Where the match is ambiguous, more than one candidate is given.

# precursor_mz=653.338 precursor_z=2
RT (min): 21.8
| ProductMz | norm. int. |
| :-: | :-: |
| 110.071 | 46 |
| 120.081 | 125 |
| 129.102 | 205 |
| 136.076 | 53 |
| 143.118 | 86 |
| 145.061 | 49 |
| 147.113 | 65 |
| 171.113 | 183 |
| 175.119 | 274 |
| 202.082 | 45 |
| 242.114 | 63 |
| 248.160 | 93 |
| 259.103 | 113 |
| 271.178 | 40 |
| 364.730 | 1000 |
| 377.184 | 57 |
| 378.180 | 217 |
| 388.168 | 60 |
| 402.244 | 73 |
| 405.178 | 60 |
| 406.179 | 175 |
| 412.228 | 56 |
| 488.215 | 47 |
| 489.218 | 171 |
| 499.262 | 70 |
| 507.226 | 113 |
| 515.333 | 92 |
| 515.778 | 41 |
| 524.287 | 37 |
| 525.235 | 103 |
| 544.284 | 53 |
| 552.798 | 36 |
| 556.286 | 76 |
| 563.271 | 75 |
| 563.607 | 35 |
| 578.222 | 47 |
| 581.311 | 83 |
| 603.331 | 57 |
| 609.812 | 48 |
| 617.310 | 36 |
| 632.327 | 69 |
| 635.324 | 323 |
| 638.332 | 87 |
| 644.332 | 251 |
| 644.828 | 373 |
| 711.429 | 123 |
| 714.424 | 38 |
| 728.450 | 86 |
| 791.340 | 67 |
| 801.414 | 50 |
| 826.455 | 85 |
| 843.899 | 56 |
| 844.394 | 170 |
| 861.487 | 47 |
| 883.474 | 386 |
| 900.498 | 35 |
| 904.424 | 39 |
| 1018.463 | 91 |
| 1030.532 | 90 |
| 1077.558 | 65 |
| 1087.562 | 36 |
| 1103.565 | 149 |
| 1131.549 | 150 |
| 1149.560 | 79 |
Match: SGGGFGDGRINLR (confident, 99%)
Modifications: none
Formula: C54H88N20O18
Backbone bonds with an ion: 10 of 12
Observed mass: 1304.661 Da
Annotation:
175.119 → y1
402.244 → y3
515.333 → y4
728.450 → y6
364.730 → y6^2+
900.498 → y8
524.287 → y9^2+
552.798 → y10^2+
581.311 → y11^2+
609.812 → y12^2+
145.061 → b2
202.082 → b3
259.103 → b4
406.179 → b5
578.222 → b7
791.340 → b9
904.424 → b10
1018.463 → b11
1131.549 → b12
271.178 → y2-NH3
711.429 → y6-NH3
826.455 → y7-NH3
883.474 → y8-NH3
1030.532 → y9-NH3
515.778 → y9-NH3^2+
1087.562 → y10-NH3
544.284 → y10-NH3^2+
388.168 → b5-H2O
644.332 → parent-H2O^2+
644.828 → parent-NH3^2+
120.081 → F immonium

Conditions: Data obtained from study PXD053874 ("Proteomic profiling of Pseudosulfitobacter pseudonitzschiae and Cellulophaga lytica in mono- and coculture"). Species in the dataset: Cellulophaga lytica and Pseudosulfitobacter pseudonitzschiae. Sample conditions: material: cells from agar colonies; medium: RMAR agar (1.2% agar). Proteins were digested with trypsin. Acquired on Orbitrap Exploris 480 with HCD.